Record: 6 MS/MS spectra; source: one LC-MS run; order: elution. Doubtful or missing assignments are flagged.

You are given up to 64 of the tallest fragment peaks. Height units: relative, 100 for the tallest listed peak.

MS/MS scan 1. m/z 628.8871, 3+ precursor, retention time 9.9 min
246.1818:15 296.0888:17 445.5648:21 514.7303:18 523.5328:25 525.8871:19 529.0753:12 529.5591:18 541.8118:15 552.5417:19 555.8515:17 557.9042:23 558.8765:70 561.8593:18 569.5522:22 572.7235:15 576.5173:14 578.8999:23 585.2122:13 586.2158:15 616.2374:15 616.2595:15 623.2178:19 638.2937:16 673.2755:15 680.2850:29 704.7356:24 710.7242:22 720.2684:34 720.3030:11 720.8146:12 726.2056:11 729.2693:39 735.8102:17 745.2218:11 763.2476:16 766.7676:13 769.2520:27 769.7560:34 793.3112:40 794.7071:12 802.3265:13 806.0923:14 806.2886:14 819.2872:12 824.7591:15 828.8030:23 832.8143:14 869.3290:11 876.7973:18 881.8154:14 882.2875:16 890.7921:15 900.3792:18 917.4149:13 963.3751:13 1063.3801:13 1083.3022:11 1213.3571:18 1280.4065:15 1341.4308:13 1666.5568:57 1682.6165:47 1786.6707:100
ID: NSQEDS[+79.9663]EDS[+79.9663]EDKDVK [likely] / NS[+79.9663]QEDSEDS[+79.9663]EDKDVK [unlikely]
Same sequence; the site is what is uncertain.
Observed mass: 1883.639 Da
Interpreted peaks, assuming the first: y2 246.1818; y13^3 561.8593; y9^2 572.7235; precursor-NH3^3 623.2178; y11-H2O^2 704.7356; y12-H3PO4^2 729.2693; y12-H2O^2 769.2520; y12-NH3^2 769.7560; y13-H3PO4^2 793.3112; y14-H2O^2 876.7973; y7 900.3792; y8-H3PO4 917.4149; y13-NH3 1666.5568

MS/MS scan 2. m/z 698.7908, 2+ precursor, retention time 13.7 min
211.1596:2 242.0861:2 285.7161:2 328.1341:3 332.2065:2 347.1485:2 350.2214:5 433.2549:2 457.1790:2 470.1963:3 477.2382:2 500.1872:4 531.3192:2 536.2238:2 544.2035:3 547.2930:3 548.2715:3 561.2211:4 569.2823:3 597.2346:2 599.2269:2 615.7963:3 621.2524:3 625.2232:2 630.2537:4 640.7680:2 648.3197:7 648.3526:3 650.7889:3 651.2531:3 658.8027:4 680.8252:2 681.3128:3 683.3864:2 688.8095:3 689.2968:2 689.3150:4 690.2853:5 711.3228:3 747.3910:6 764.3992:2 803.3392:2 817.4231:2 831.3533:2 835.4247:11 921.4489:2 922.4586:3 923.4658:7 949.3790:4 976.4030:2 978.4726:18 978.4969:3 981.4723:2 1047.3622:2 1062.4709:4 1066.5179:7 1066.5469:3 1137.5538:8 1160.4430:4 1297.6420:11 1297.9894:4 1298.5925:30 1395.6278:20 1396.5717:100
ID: HVLTGS[+79.9663]ADNSC[+57.0215]R [likely] / HVLT[+79.9663]GSADNSC[+57.0215]R [unlikely]
Same sequence; the site is what is uncertain.
Observed mass: 1395.567 Da
Interpreted peaks, assuming the first: b3-H2O 332.2065; b3 350.2214; b4-H2O 433.2549; y4 536.2238; y11-H2O^2 621.2524; y11^2 630.2537; b7-H3PO4 648.3526; y5 651.2531; precursor-NH3^2 690.2853; y9-H3PO4 949.3790; y9 1047.3622; y10-H3PO4 1062.4709; y10 1160.4430; precursor 1396.5717

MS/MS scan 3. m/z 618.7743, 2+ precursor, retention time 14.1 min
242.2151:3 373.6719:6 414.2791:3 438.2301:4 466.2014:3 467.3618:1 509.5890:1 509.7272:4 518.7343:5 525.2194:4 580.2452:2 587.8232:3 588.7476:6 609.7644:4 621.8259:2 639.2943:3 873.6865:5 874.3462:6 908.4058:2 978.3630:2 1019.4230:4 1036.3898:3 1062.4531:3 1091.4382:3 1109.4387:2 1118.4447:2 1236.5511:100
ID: AEQHNY[+79.9663]PGIK [probable]
Modified residues: phosphorylation on Y6
Molecular formula: C51H78N15O19P
Monoisotopic mass: 1235.5336 Da
Explained intensity: 13%
Observed mass: 1235.534 Da
Interpreted peaks: y4 414.2791; b4 466.2014; y8^2 518.7343; b5 580.2452; precursor-H2O^2 609.7644; y7 908.4058; y8-NH3 1019.4230

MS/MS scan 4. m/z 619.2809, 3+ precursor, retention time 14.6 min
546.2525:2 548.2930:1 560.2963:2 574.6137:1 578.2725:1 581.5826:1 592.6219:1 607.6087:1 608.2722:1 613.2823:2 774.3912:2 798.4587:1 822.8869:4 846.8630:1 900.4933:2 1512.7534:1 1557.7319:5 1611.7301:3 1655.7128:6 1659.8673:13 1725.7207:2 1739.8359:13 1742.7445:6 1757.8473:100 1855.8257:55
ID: LSS[+79.9663]LRASTSKS[+79.9663]ESSQK [unlikely] / LSS[+79.9663]LRASTS[+79.9663]KSESSQK [unlikely] / LSSLRAS[+79.9663]TSKS[+79.9663]ESSQK [unlikely] / LSSLRAS[+79.9663]TS[+79.9663]KSESSQK [unlikely]
Same sequence; the site is what is uncertain.
Observed mass: 1854.821 Da
Interpreted peaks, assuming the first: y5 578.2725; y15^3 581.5826; precursor-H2O^3 613.2823; b8-H3PO4 798.4587; y15-H3PO4^2 822.8869; b15-NH3^2 846.8630; y14-H3PO4 1557.7319; b15-H3PO4 1611.7301; y14 1655.7128; y15-NH3 1725.7207; y15 1742.7445; precursor 1855.8257

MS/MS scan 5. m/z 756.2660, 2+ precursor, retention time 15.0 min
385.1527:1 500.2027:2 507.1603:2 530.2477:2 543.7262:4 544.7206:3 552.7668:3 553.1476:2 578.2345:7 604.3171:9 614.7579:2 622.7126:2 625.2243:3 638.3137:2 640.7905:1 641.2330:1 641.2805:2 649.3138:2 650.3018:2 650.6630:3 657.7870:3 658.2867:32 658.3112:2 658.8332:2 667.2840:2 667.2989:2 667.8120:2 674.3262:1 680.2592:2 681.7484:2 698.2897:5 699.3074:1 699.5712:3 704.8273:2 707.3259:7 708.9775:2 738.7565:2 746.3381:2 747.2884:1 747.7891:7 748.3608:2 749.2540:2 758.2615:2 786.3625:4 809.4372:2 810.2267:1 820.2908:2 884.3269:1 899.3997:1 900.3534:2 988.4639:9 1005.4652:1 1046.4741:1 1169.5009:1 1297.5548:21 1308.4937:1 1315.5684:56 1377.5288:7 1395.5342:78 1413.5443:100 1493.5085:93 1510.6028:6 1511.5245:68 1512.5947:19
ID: EES[+79.9663]WES[+79.9663]GRSER [probable] / EES[+79.9663]WESGRS[+79.9663]ER [unlikely]
Same sequence; the site is what is uncertain.
Modified residues: phosphorylation on S3 and phosphorylation on S6
Molecular formula: C54H84N18O29P2
Monoisotopic mass: 1510.5127 Da
Explained intensity: 16%
Observed mass: 1510.517 Da
Interpreted peaks, assuming the first: y8^2 543.7262; y9-H3PO4^2 578.2345; y5 604.3171; b6-H3PO4 810.2267; y7 900.3534; y8-H3PO4 988.4639; precursor 1511.5245

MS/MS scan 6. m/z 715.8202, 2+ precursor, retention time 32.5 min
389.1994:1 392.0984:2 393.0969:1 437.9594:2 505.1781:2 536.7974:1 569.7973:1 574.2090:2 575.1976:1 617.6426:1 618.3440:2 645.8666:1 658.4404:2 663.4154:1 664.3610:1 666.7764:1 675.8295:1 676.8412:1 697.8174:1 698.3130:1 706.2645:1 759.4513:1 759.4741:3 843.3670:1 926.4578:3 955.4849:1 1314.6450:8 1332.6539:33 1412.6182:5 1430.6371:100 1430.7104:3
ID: HS[+79.9663]SIS[+79.9663]PSTLTLK [possible] / HSS[+79.9663]IS[+79.9663]PSTLTLK [unlikely]
Same sequence; the site is what is uncertain.
Observed mass: 1429.626 Da
Interpreted peaks, assuming the first: b3 392.0984; b4 505.1781; b5-H3PO4 574.2090; y7 759.4513; y8 926.4578; precursor 1430.6371

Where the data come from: Organism(s): Homo sapiens. Sample conditions: strain: HEK293T; material: cell lysate; extract: TiO2 phosphopeptide enrichment. Protein digestion was performed with trypsin.